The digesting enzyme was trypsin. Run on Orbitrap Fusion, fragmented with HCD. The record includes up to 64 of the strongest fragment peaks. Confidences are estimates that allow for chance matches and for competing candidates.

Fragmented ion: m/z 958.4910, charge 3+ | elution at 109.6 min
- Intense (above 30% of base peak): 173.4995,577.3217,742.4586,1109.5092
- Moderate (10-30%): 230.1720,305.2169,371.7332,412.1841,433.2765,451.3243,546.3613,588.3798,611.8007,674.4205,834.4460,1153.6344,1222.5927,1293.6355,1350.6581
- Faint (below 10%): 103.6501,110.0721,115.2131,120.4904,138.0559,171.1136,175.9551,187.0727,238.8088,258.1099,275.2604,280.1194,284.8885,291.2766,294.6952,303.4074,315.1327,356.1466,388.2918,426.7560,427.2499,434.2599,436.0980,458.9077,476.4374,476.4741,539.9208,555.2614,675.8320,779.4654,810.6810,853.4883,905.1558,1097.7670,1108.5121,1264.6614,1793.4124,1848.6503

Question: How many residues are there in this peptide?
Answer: The peptide is 20 residues long.

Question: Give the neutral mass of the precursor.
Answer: 2872.451 Da, found by subtracting 1.00728 from the m/z and multiplying the difference by 3.

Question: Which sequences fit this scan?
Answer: {"(+304.21)-QLQC(+57.02)C(+57.02)DLAGLQEPGEQPGHK(+304.21)": "high, 99%"}

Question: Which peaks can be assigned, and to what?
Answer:
H immonium 110.0721
internal-GL 171.1136
internal-GE 187.0727
internal-QE 258.1099
y2²⁺ 294.6952
intact tag 305.2169
internal-GEQ 315.1327
y4²⁺ 371.7332
internal-QEPG 412.1841
y5-NH3²⁺ 427.2499
b1 433.2765
internal-C(+57.02)C(+57.02)D 436.0980
y1 451.3243
b2 546.3613
y8²⁺ 577.3217
y2 588.3798
b3 674.4205
y4 742.4586
b4 834.4460
y5-NH3 853.4883
b6 1109.5092
y8 1153.6344
b7 1222.5927
y9-H2O 1264.6614
b8 1293.6355
b9 1350.6581

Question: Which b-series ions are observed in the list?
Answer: b1, b2, b3, b4, b6, b7, b8 and b9.

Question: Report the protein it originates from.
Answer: tRNA (guanine-N(7)-)-methyltransferase non-catalytic subunit WDR4 (Wdr4, Q9EP82), residues 225 to 244.

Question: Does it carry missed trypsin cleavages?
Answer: Zero.

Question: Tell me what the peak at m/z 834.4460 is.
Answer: At m/z 834.4460: b4, corresponding to the first 4 residues (QLQC), charge 1+.